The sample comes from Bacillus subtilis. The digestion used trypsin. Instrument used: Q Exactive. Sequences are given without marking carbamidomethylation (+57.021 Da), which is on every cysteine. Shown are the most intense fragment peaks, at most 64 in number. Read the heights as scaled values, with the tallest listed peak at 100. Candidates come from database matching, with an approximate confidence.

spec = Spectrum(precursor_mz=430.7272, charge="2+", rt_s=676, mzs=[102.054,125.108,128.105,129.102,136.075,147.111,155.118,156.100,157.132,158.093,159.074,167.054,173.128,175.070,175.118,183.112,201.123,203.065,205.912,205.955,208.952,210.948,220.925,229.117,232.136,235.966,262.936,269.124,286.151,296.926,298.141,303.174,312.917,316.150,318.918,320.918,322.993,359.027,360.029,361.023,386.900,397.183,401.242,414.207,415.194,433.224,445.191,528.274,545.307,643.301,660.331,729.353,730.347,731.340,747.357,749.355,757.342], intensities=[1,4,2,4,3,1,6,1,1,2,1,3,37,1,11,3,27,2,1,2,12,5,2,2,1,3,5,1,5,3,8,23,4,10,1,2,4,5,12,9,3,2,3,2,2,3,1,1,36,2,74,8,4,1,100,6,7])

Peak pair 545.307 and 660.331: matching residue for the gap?
Between the peaks lies a gap of 115.024, matching aspartate (D), for which the residue mass is 115.027.

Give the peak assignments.
102.054 imm. E
158.093 y1-NH3
173.128 a2
175.070 int. SD-CO
175.118 y1
183.112 b2-H2O
201.123 b2
203.065 int. SD
229.117 int. DI
286.151 y2-NH3
298.141 b3-H2O
303.174 y2
316.150 b3
414.207 y3-H2O
415.194 y3-NH3
445.191 int. SDIE
528.274 y4-NH3
545.307 y4
643.301 y5-NH3
660.331 y5
729.353 y6-H2O
730.347 y6-NH3
747.357 y6

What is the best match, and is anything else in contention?
LSDIEQR
Confidence: very high

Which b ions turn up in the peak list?
b2 and b3.

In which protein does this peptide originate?
Acetoin:2,6-dichlorophenolindophenol oxidoreductase subunit alpha (acoA, O31404), residues 291 to 297.

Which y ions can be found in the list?
y1, y2, y4, y5 and y6.